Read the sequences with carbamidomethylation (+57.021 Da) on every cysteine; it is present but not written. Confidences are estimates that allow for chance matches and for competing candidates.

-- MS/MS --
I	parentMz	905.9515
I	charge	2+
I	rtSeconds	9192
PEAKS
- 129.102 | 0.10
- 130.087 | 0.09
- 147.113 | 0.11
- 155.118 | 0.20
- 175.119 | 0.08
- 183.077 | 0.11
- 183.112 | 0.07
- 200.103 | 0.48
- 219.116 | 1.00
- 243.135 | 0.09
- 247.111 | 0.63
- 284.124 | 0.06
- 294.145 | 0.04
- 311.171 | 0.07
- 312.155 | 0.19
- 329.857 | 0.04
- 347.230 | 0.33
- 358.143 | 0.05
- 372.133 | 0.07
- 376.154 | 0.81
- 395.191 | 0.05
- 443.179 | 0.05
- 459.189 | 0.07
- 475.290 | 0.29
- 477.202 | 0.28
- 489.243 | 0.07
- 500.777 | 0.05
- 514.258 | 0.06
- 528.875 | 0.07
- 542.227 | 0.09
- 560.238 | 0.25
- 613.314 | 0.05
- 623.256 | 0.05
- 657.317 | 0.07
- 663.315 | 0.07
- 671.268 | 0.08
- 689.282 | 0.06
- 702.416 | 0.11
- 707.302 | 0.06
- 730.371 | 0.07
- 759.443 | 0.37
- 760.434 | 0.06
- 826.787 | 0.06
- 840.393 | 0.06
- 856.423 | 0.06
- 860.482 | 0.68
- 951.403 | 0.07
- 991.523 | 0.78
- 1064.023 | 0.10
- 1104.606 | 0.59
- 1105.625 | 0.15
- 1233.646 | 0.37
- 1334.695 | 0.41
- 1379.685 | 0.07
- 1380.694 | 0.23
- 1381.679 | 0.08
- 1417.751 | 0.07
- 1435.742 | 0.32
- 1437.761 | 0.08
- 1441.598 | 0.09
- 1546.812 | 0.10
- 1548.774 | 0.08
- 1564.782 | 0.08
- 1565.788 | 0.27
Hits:
1) M(+15.99)VETTELMTGNIQSLK (prob. 0.99)
Modifications: oxidation on M1
Formula: C75H131N19O28S2
Theoretical neutral mass: 1809.8852 Da
Mass error: +1.8 ppm
Matched intensity: 71%
Bond coverage: 12 of 15
Organism: Homo sapiens
Stretches of unproven order: M1-V2, N11-I12, S14-L15
Peaks accounted for:
- y1-H2O, 129.102
- y1-NH3, 130.087
- y1, 147.113
- b2-CH4SO, 183.112
- a2, 219.116
- EL internal, 243.135
- b2, 247.111
- b3-CH4SO, 312.155
- y3, 347.230
- b3-H2O, 358.143
- b3, 376.154
- b4-H2O, 459.189
- y4, 475.290
- b4, 477.202
- b5-H2O, 560.238
- b6-H2O, 689.282
- y6, 702.416
- b6, 707.302
- y7, 759.443
- y8, 860.482
- b8, 951.403
- y9, 991.523
- y10, 1104.606
- y11, 1233.646
- y12, 1334.695
- y13-H2O, 1417.751
- y13, 1435.742
- y14, 1564.782

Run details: The sample comes from Homo sapiens. Experimental condition: strain: HEK293T; material: cells; method: Q Exactive, data-dependent MS/MS. The sample was digested using trypsin. Acquired with HCD fragmentation.